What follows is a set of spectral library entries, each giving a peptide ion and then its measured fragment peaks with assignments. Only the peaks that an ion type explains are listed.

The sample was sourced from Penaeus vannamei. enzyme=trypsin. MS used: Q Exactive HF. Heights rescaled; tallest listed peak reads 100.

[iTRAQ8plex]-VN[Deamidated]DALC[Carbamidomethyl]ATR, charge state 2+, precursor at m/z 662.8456
<pre>
112.09 | 11 [imm R-NH3]
158.09 | 21 [y1-NH3]
175.12 | 100 [y1]
259.14 | 49 [y2-NH3]
276.17 | 18 [y2]
330.18 | 10 [y3-NH3]
404.28 | 31 [b1]
519.31 | 17 [b2]
634.33 | 8 [b3]
691.35 | 31 [y6]
806.38 | 33 [y7]
921.41 | 31 [y8]
</pre>
Posterior probability: 0.99

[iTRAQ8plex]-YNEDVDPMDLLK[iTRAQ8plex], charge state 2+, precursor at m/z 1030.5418
<pre>
136.08 | 84 [imm Y]
440.28 | 15 [a1]
451.32 | 100 [y1]
468.27 | 29 [b1]
564.40 | 15 [y2]
677.48 | 16 [y3]
826.39 | 38 [b4]
925.45 | 15 [b5]
1020.61 | 37 [y6]
1040.48 | 73 [b6]
1383.62 | 14 [b9]
</pre>
Posterior probability: 0.99

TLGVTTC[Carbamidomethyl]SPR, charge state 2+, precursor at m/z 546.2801
<pre>
112.09 | 5 [imm R-NH3]
175.12 | 27 [y1]
187.14 | 100 [a2]
215.14 | 21 [b2]
255.15 | 7 [y2-NH3]
272.16 | 19 [b3]
519.23 | 8 [y4]
620.28 | 10 [y5]
721.33 | 34 [y6]
820.40 | 6 [b8]
877.42 | 59 [y8]
</pre>
Posterior probability: 0.99

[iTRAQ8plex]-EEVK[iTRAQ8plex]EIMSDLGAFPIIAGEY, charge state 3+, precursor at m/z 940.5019
<pre>
102.06 | 7 [imm E]
129.07 | 8 [GA internal]
136.08 | 10 [imm Y]
159.08 | 8 [GE-CO internal]
182.08 | 21 [y1]
183.15 | 32 [PI-CO internal]
185.13 | 7 [IA internal]
187.07 | 20 [GE internal]
211.14 | 32 [PI internal]
242.15 | 7 [LGA internal]
258.11 | 14 [AGE internal]
293.11 | 22 [y2-H2O]
305.21 | 4 [cleaved tag]
324.23 | 14 [PII internal]
358.21 | 4 [FPI internal]
371.19 | 7 [IAGE internal]
434.25 | 9 [b1]
439.18 | 6 [y4]
563.29 | 5 [b2]
612.35 | 14 [b5++]
662.36 | 4 [b3]
668.89 | 19 [b6++]
734.41 | 15 [b7++]
762.40 | 6 [y7]
777.93 | 5 [b8++]
826.45 | 5 [b9-H2O++]
835.44 | 55 [b9++]
891.99 | 19 [b10++]
911.50 | 5 [b11-H2O++]
920.50 | 70 [b11++]
947.02 | 6 [b12-H2O++]
956.02 | 100 [b12++]
1020.54 | 4 [b13-H2O++]
1029.55 | 50 [b13++]
1078.08 | 5 [b14++]
1134.62 | 7 [b15++]
</pre>
Posterior probability: 0.99

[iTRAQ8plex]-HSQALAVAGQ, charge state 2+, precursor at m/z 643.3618
<pre>
101.07 | 12 [imm Q]
110.07 | 51 [imm H]
130.05 | 37 [y1-NH3]
147.08 | 50 [y1]
187.07 | 27 [y2-NH3]
204.10 | 47 [y2]
275.13 | 14 [y3]
421.24 | 92 [b5++]
442.27 | 26 [b1]
456.76 | 100 [b6++]
629.35 | 12 [y7]
728.40 | 27 [b4]
841.48 | 22 [b5]
912.52 | 37 [b6]
1011.58 | 17 [b7]
</pre>
Posterior probability: 0.99